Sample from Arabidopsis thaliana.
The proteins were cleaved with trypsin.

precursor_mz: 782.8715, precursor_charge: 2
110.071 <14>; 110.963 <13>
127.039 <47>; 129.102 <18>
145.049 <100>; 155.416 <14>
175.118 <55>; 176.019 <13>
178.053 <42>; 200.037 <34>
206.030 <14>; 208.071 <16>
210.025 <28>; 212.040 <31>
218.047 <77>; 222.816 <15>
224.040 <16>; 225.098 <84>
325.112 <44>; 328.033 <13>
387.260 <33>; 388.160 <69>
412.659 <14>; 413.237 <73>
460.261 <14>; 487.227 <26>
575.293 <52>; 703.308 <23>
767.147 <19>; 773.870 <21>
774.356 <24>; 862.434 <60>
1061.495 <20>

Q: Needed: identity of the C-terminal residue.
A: Residue: arginine (R).

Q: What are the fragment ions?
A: immonium H 110.07; y(1) 175.12; b(2) 225.10; b(3) 388.16; y(3) 460.26; b(4) 487.23; b(6) 703.31; p-H2O++ 773.87; p-NH3++ 774.36; y(7) 862.43

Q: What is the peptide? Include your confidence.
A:
#1 SHYVTDSVSEERR, probability 0.99